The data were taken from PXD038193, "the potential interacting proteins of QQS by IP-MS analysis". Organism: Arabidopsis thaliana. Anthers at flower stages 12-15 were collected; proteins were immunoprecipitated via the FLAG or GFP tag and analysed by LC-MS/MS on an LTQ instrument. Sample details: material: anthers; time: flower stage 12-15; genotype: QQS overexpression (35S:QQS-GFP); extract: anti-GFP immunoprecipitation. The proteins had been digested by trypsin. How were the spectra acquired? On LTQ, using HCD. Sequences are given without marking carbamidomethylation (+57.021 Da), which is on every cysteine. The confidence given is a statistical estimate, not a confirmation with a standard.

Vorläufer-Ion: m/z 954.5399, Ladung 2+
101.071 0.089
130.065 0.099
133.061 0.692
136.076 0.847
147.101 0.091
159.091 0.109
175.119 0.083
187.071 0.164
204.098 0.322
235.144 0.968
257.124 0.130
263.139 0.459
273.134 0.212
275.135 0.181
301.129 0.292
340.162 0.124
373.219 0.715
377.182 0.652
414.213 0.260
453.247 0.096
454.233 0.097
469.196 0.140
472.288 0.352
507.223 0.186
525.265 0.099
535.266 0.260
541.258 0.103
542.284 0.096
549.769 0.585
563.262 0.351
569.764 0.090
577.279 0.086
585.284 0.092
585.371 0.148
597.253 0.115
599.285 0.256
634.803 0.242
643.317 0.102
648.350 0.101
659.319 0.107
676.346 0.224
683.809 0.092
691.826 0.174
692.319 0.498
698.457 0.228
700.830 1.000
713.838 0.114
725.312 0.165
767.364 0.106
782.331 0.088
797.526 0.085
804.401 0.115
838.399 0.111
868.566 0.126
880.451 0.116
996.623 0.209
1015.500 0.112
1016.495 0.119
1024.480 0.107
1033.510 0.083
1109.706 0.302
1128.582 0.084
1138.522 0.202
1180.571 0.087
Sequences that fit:
- IDQDNNVIQAVIIVPTR, 0.90
Modifications: none
Elemental formula: C83H142N24O27
Calculated monoisotopic mass: 1907.0476 Da
Mass error: +9.2 ppm
Cleavages seen: 9 of 16
Neutral mass: 1907.065 Da
Order taken from the database: I1-V7, P15-T16
Matched peaks:
101.071 0.089 immonium Q
130.065 0.099 ?
133.061 0.692 ?
136.076 0.847 ?
147.101 0.091 ?
159.091 0.109 ?
175.119 0.083 y1
187.071 0.164 ?
204.098 0.322 ?
235.144 0.968 ?
257.124 0.130 ?
263.139 0.459 ?
273.134 0.212 ?
275.135 0.181 ?
301.129 0.292 ?
340.162 0.124 ?
373.219 0.715 y3
377.182 0.652 ?
414.213 0.260 ?
453.247 0.096 ?
454.233 0.097 ?
469.196 0.140 ?
472.288 0.352 y4
507.223 0.186 ?
525.265 0.099 ?
535.266 0.260 ?
541.258 0.103 ?
542.284 0.096 ?
549.769 0.585 ?
563.262 0.351 ?
569.764 0.090 ?
577.279 0.086 ?
585.284 0.092 ?
585.371 0.148 y5
597.253 0.115 ?
599.285 0.256 ?
634.803 0.242 ?
643.317 0.102 ?
648.350 0.101 ?
659.319 0.107 ?
676.346 0.224 ?
683.809 0.092 ?
691.826 0.174 ?
692.319 0.498 ?
698.457 0.228 y6
700.830 1.000 ?
713.838 0.114 ?
725.312 0.165 ?
767.364 0.106 ?
782.331 0.088 b7-NH3
797.526 0.085 y7
804.401 0.115 ?
838.399 0.111 ?
868.566 0.126 y8
880.451 0.116 ?
996.623 0.209 y9
1015.500 0.112 ?
1016.495 0.119 ?
1024.480 0.107 ?
1033.510 0.083 ?
1109.706 0.302 y10
1128.582 0.084 ?
1138.522 0.202 ?
1180.571 0.087 ?